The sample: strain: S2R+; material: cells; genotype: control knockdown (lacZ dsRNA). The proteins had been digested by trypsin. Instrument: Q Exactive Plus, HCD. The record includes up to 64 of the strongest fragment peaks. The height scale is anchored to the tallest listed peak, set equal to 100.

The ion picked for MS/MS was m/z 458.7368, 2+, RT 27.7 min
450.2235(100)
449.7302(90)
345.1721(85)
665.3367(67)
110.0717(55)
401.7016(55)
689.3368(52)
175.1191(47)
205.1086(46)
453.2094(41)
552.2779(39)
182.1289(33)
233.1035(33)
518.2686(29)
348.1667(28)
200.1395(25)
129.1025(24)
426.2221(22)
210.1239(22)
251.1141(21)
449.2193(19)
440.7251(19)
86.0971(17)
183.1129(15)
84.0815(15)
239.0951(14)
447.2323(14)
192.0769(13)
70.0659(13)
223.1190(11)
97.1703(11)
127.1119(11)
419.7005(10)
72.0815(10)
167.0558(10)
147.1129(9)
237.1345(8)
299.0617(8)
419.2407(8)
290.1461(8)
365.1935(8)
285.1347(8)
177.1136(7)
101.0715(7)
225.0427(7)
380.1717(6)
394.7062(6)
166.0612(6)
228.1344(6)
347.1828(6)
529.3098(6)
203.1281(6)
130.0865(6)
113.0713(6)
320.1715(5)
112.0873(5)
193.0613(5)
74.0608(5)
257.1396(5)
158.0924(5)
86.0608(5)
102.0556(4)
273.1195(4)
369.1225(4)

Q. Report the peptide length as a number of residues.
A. Residues: 7.

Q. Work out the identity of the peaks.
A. y1 (175.1191), y2 (290.1461), y3 (453.2094), y4 (552.2779), y5 (689.3368), y5(2+) (345.1721), y6(2+) (394.7062), b2 (228.1344), b3 (365.1935), y1-NH3 (158.0924), y2-NH3 (273.1195), b2-H2O (210.1239), b3-H2O (347.1828), b3-NH3 (348.1667), b4-NH3 (447.2323), a1 (101.0715), a2 (200.1395), parent-H2O(2+) (449.7302), parent-NH3(2+) (450.2235), internal-VH (237.1345), imm(V) (72.0815), imm(H) (110.0717), imm(R-NH3) (112.0873)

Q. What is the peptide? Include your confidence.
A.
  QVHVYDR | very strong